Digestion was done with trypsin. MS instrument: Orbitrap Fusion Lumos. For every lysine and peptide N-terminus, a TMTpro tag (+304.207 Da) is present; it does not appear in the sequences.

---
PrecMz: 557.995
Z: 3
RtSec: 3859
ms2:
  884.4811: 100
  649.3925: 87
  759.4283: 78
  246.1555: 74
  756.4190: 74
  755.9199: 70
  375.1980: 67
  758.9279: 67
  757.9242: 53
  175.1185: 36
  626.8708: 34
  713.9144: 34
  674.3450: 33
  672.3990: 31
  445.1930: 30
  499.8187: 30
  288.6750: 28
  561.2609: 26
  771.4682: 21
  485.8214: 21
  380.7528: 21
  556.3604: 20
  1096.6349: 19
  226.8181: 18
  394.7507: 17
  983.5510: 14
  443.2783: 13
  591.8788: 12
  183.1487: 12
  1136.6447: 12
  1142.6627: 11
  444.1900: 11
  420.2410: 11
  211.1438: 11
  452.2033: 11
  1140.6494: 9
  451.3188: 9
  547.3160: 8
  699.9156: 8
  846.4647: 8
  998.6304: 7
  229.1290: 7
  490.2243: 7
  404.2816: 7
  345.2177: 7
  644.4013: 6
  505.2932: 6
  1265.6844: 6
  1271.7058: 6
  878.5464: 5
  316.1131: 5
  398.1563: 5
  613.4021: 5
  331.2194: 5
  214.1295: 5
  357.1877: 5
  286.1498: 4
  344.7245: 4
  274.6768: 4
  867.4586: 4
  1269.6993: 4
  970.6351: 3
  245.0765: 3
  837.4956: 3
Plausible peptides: {"DRLVPIIADEAR": "confident"}
Molecular formula: C67[13C]7H127N19[15N]2O22
Calculated mass: 1670.9640 Da
Bond coverage: 11 of 11
Order not shown by the fragments: none
Marked peaks:
  175.12 y1
  183.15 internal PI-CO
  211.14 internal PI
  229.13 y2-NH3
  245.08 internal DE
  246.16 y2
  288.68 b2++
  316.11 internal ADE
  345.22 b3++
  357.19 y3-H2O
  375.20 y3
  394.75 b4++
  420.24 b1
  443.28 b5++
  490.22 y4
  499.82 b6++
  556.36 b7++
  561.26 y5
  591.88 b8++
  626.87 y11++
  649.39 b9++
  672.40 b3-NH3
  674.35 y6
  713.91 b10++
  771.47 b4-NH3
  867.46 y8-NH3
  884.48 y8
  970.64 a6
  983.55 y9
  998.63 b6
  1096.63 y10